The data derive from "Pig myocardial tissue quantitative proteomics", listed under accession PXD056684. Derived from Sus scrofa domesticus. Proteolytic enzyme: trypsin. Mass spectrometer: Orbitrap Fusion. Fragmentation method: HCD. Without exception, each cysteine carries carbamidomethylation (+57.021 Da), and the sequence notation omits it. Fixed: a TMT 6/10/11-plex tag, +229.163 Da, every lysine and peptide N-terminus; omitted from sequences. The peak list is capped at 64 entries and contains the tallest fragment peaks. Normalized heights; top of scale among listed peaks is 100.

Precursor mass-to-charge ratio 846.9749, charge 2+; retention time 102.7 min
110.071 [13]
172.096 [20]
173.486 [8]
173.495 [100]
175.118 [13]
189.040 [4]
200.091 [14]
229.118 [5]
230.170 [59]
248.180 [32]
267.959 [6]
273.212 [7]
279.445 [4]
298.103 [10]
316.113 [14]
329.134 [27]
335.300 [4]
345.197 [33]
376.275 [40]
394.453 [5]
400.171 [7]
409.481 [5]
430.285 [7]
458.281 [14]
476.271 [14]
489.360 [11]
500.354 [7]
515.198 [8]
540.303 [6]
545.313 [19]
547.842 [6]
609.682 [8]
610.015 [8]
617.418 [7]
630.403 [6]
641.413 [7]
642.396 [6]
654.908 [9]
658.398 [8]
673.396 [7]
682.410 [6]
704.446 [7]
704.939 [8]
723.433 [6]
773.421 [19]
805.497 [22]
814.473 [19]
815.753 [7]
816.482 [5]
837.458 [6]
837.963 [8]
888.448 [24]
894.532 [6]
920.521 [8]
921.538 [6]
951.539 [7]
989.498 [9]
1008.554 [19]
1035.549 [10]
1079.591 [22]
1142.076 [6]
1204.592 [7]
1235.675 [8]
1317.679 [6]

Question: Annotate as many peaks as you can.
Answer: 376.275: y1 +K; 489.360: y2 +I; 617.418: y3 +Q; 704.446: y4 +S; 805.497: y5 +T; 920.521: y6 +D; 1035.549: y7 +D; 1235.675: y9 +SI; 345.197: b1 +D; 458.281: b2 +L; 545.313: b3 +S; 658.398: b4 +I; 773.421: b5 +D; 888.448: b6 +D; 989.498: b7 +T; 1204.592: b9 +SQ; 1317.679: b10 +I; 430.285: a2; 630.403: a4; 837.963: parent-H2O++; 230.170: tag ion

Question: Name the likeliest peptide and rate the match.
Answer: DLSIDDTSQIK, 0.99